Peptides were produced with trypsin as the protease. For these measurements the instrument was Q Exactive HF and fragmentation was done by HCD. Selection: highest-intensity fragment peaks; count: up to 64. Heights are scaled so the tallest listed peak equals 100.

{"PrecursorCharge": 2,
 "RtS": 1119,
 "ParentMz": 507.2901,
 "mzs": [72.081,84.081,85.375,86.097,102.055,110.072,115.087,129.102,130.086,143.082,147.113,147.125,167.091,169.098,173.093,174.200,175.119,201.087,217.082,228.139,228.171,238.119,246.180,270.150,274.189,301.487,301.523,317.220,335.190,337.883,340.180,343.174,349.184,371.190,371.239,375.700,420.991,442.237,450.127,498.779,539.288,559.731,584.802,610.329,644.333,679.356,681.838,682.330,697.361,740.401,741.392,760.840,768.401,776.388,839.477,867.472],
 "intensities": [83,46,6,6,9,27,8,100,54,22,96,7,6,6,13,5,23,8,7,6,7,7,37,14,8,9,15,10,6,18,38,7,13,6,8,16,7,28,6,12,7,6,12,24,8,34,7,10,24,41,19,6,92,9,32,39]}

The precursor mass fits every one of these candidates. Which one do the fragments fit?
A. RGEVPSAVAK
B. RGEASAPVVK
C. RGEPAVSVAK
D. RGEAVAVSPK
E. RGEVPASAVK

Which one? E, RGEVPASAVK. The counts of b and y ions that match are 9 for A, 5 for B, 7 for C, 3 for D and 12 for E.

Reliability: 99%
Labelled peaks:
* 147.113 = y1 +K
* 246.180 = y2 +V
* 317.220 = y3 +A
* 343.174 = b3 +RGE
* 442.237 = b4 +V
* 539.288 = b5 +P
* 270.150 = b5^2+
* 610.329 = b6 +A
* 697.361 = b7 +S
* 349.184 = b7^2+
* 768.401 = b8 +A
* 867.472 = b9 +V
* 129.102 = y1-18
* 130.086 = y1-17
* 228.171 = y2-18
* 679.356 = b7-18
* 340.180 = b7-18^2+
* 375.700 = b8-18^2+
* 740.401 = a8
* 839.477 = a9
* 498.779 = parent-17^2+
* 169.098 = internal PA
* 72.081 = immonium V
* 84.081 = immonium K-17
* 102.055 = immonium E